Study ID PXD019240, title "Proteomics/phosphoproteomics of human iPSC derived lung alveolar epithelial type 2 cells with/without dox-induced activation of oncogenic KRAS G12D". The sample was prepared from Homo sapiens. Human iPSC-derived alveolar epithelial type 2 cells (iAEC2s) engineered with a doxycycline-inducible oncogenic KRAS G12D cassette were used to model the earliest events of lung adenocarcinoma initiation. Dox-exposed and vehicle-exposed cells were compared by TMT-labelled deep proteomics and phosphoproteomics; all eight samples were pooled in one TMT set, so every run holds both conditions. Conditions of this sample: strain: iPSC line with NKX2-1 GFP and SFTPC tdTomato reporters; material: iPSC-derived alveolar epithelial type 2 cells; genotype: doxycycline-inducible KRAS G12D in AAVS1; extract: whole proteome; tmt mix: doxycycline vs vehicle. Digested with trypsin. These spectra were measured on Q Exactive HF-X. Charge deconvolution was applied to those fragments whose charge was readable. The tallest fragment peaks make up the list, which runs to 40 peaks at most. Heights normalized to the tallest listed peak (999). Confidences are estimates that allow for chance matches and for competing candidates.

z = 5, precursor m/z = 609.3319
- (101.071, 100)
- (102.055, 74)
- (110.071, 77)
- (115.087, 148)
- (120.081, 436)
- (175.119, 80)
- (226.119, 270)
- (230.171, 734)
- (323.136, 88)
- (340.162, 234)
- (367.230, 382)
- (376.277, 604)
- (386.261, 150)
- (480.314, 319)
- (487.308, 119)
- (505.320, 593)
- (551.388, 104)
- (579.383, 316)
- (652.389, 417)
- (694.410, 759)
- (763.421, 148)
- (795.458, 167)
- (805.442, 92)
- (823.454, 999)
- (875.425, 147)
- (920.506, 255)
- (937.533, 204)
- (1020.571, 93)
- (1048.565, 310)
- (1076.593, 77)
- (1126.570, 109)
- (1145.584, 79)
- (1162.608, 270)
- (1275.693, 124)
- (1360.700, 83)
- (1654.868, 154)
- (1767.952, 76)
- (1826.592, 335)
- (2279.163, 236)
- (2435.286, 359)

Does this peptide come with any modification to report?
Reportable modification: yes; a TMT 6/10/11-plex tag on the N-terminus, a TMT 6/10/11-plex tag on K11, carbamidomethylation on C14 and a TMT 6/10/11-plex tag on K19.

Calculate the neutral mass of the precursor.
It comes to 3041.623 Da, via (m/z − 1.00728) × 5.

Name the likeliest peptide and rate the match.
[+229.1629]-HLVDEPQNLIK[+229.1629]QNC[+57.0215]DQFEK[+229.1629] [99%]

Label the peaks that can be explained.
823.454 (b5), 694.410 (b4), 230.171 (cleaved tag), 376.277 (y1), 505.320 (y2), 120.081 (immonium F), 652.389 (y3), 367.230 (b1), 480.314 (b2), 579.383 (b3), 1048.565 (b7), 226.119 (int. PQ), 1162.608 (b8), 920.506 (b6), 340.162 (int. PQN), 795.458 (a5), 1654.868 (y9), 763.421 (y4-17), 1275.693 (b9), 487.308 (y2-18), 551.388 (a3), 101.071 (immonium Q), 1020.571 (a7), 805.442 (b5-18), 1145.584 (b8-17), 110.071 (immonium H), 1767.952 (y10), 102.055 (immonium E)